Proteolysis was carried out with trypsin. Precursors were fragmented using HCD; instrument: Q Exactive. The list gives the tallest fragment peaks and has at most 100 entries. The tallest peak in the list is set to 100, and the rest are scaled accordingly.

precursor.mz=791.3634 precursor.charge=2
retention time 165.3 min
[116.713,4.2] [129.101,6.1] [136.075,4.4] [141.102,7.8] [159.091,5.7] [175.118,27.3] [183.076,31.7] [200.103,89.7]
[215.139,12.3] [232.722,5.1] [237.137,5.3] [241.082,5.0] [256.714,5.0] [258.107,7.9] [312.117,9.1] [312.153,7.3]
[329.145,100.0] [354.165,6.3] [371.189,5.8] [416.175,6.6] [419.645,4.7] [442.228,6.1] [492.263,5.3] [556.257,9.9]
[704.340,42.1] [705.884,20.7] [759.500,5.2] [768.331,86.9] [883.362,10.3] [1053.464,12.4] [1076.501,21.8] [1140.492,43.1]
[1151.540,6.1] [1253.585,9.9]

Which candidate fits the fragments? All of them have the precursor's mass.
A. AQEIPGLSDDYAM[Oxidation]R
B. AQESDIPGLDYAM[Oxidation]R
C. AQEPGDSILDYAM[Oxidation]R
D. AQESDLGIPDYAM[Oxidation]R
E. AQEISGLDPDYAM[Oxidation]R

Option E. The matched b and y ions number 7 for A, 6 for B, 5 for C, 7 for D and 10 for E.

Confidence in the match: confident, 99%
Peak assignments:
mz,ion
175.12,y1
556.26,y4
768.33,y6
883.36,y7
1053.46,y9
1140.49,y10
1253.59,y11
200.10,b2
329.15,b3
442.23,b4
1076.50,y10-CH4SO
183.08,b2-NH3
312.12,b3-NH3
258.11,internal QE
371.19,internal QEI
136.08,immonium Y